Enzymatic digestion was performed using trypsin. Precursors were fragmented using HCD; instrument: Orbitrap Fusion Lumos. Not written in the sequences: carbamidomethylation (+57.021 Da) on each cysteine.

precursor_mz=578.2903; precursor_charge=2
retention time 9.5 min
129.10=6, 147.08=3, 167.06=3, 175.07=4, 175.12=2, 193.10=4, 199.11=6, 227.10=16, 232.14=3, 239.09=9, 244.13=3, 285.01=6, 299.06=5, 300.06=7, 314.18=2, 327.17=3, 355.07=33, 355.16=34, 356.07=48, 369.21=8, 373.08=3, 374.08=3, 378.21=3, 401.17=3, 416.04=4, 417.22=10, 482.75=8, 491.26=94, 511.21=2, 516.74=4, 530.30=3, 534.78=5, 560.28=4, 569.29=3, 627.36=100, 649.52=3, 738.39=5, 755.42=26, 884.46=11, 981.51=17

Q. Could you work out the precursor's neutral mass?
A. 1154.566 Da. Working: subtract the proton mass 1.00728 from the m/z, then multiply by 2.

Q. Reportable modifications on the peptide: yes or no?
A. No modification to report.

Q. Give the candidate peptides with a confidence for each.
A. SSPEQPIGQGR
Estimated probability: 99%
Competing matches: n/a

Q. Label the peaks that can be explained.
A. 175.12 -> y1; 232.14 -> y2; 417.22 -> y4; 530.30 -> y5; 627.36 -> y6; 314.18 -> y6++; 755.42 -> y7; 378.21 -> y7++; 884.46 -> y8; 981.51 -> y9; 491.26 -> y9++; 534.78 -> y10++; 175.07 -> b2; 401.17 -> b4; 738.39 -> y7-NH3; 482.75 -> y9-NH3++; 511.21 -> b5-H2O; 147.08 -> a2; 244.13 -> a3; 569.29 -> prec-H2O++; 199.11 -> internal PE-CO; 227.10 -> internal PE; 355.16 -> internal PEQ

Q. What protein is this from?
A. Integrator complex subunit 1 (INTS1, Q8N201), residues 1326 to 1336.

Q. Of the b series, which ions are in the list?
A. b2 and b4.

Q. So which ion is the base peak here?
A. The ion y6 accounts for m/z 627.36: the last 6 residues (PIGQGR), charge 1+.

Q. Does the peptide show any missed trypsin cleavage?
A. No missed cleavages.